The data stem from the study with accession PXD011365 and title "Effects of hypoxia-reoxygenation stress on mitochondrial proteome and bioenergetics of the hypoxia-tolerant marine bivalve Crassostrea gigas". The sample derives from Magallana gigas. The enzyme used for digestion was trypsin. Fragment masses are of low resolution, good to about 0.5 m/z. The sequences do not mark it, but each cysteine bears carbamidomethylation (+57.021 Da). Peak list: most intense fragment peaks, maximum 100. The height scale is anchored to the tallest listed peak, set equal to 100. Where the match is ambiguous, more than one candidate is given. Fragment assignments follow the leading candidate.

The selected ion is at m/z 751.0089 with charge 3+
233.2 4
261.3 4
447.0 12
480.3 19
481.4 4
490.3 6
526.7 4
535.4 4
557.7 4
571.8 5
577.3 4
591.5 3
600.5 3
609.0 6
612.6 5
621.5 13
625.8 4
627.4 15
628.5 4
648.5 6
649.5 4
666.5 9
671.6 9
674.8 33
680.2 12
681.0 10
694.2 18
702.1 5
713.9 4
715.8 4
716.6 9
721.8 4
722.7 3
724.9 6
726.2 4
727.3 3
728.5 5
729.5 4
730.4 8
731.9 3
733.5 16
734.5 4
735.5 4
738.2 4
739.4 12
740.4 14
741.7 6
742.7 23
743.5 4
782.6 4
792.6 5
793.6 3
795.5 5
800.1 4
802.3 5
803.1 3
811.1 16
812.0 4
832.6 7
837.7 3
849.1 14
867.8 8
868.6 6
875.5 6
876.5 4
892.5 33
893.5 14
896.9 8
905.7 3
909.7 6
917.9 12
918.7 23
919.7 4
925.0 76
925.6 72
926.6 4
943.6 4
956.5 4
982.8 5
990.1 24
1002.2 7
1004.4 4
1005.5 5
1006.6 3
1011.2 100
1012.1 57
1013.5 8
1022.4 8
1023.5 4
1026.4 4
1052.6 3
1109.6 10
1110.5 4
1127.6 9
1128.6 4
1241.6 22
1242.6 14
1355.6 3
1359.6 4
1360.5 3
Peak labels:
447.0  y8^2
571.8  b10^2
671.6  b12-H2O^2
674.8  y18^3
680.2  b12^2
713.9  y12^2
795.5  y7
811.1  y14^2
892.5  y8
893.5  y8 13C
917.9  y16^2
956.5  b9
1011.2  y18^2
1052.6  y9
1109.6  y10
1110.5  y10 13C
1359.6  b12
1360.5  b12 13C
Sequence: TEGETLGHMWGCPFLETSAK
Certainty: 0.99
Could also be: n/a
Formula: C98H147N25O32S2
Monoisotopic mass: 2250.0085 Da
Mass error: -1.6 ppm
Explained intensity: 27%
Cleavages seen: 9 of 19